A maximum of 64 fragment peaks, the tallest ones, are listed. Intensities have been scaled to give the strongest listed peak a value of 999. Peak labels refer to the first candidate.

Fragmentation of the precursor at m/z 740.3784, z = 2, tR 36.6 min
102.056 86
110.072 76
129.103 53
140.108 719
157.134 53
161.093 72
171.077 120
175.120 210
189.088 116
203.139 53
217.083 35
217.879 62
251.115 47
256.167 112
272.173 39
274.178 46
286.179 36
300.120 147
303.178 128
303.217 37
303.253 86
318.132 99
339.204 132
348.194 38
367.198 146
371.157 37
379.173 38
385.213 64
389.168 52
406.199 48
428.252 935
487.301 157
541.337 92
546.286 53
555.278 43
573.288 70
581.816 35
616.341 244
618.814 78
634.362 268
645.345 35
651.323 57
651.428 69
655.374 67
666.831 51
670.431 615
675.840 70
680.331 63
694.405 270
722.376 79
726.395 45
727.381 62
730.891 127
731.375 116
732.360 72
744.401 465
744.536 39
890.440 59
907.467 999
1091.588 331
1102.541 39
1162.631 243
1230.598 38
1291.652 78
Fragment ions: 175.120 (y1 +R) | 303.178 (y2 +Q) | 487.301 (y3 +K(+56.03)) | 616.341 (y4 +E) | 744.401 (y5 +Q) | 907.467 (y6 +Y) | 1091.588 (y7 +K(+56.03)) | 1162.631 (y8 +A) | 581.816 (y8 2+) | 189.088 (b2 +TS) | 318.132 (b3 +E) | 389.168 (b4 +A) | 573.288 (b5 +K(+56.03)) | 726.395 (y5-H2O) | 727.381 (y5-NH3) | 890.440 (y6-NH3) | 171.077 (b2-H2O) | 300.120 (b3-H2O) | 371.157 (b4-H2O) | 555.278 (b5-H2O) | 161.093 (a2) | 731.375 (precursor-H2O 2+) | 217.083 (int SE) | 256.167 (int AK(+56.03)) | 348.194 (int K(+56.03)Y) | 102.056 (Imm-E)
What it could be:
  TSEAK(+56.03)YQEK(+56.03)QR | probable, 90%
Modified residues: propionylation on K5 and propionylation on K9 | Elemental formula: C63H102N18O23 | Calculated mass: 1478.7365 Da | Error: +3.9 ppm | Intensity explained: 46% | Bond coverage: 9 of 10 | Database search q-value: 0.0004 | Measured neutral mass: 1478.742 Da | Residues whose order the peaks leave open: T1-S2

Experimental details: Taxon: Homo sapiens. The study asks how pediatric glioma histone H3.3 mutations (K27M, G34R, G34V) affect histone modifications alongside aberrant DNA repair. U2OS cells expressing SNAP-tagged wild-type or mutant H3.3 were extracted, and histone bands were profiled for post-translational modifications by label-free LC-MS/MS, with solvent blanks included. The protease used was trypsin. The peptide ions were fragmented by HCD; the mass spectrometer was Q Exactive HF.